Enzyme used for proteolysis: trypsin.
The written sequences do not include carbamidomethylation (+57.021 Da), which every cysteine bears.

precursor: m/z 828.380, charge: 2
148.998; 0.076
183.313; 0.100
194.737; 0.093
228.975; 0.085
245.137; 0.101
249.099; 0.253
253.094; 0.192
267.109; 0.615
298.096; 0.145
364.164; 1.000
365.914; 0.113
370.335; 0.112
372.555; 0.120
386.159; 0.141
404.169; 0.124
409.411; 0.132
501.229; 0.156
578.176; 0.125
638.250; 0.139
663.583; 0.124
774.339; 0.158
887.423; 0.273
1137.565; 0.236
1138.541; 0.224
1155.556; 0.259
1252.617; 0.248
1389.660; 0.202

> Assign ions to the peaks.
y3: 364.164
y4: 501.229
y6: 774.339
y7: 887.423
y9: 1137.565
y10: 1252.617
y11: 1389.660
b2: 267.109
b3: 404.169
b9: 1155.556
b2-H2O: 249.099
b3-H2O: 386.159
b5-H2O: 638.250
int HD: 253.094
int HC: 298.096

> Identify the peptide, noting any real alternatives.
EHHDHIICLHCGK
Confidence: 0.99

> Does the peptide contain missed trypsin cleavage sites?
None were missed.